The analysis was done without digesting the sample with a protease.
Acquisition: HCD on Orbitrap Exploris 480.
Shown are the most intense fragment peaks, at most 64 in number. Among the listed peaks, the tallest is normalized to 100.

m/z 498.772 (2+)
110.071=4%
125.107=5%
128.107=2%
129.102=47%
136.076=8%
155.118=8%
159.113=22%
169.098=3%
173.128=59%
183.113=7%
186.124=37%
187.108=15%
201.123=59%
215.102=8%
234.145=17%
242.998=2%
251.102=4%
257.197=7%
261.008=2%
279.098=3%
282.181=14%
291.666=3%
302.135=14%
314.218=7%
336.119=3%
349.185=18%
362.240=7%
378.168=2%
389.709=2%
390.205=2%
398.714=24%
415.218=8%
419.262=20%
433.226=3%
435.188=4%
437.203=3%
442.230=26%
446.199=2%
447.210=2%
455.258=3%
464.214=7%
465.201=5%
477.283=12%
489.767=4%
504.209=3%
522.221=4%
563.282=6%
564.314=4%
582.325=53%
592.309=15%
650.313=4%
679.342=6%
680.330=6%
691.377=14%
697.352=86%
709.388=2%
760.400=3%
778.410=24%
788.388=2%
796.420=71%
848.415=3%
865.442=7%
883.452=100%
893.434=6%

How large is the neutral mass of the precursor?
In daltons, 995.529, from (m/z − 1.00728) × 2.

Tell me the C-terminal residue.
S, that is, serine.

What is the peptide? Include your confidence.
LSVDYGKKS
Posterior probability: 0.99

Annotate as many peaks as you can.
- y8, 883.452
- y6, 697.352
- y7, 796.420
- b2, 201.123
- a2, 173.128
- y5, 582.325
- int GK, 186.124
- y8++, 442.230
- y7-H2O, 778.410
- y7++, 398.714
- int SV-CO, 159.113
- y4, 419.262
- int YGK, 349.185
- y2, 234.145
- int SV, 187.108
- b3-H2O, 282.181
- int SVD, 302.135
- int YGKK, 477.283
- imm. Y, 136.076
- int VD, 215.102
- b4, 415.218
- b2-H2O, 183.113
- int GKK, 314.218
- y3, 362.240
- y8-H2O, 865.442
- int DYGK, 464.214
- int KK, 257.197
- y6-H2O, 679.342
- y6-NH3, 680.330
- int SVDY, 465.201
- p-H2O++, 489.767
- int VDYG, 435.188
- y5-H2O, 564.314
- int DY-CO, 251.102
- int SV-H2O, 169.098
- y5++, 291.666
- int DYG, 336.119
- y8-H2O++, 433.226
- int DY, 279.098
- int VDY, 378.168
- y7-H2O++, 389.709

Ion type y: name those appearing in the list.
y2, y3, y4, y5, y6, y7 and y8.

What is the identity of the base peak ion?
m/z 883.452 represents y8, namely the last 8 residues (SVDYGKKS), charge 1+.

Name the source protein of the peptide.
Tubulin alpha-1A chain (TUBA1A, Q71U36, Homo sapiens), residues 157 to 165; the same sequence is also encoded elsewhere (other genes: 4).

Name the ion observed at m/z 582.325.
It is y5 at m/z 582.325: the last 5 residues (YGKKS), charge 1+.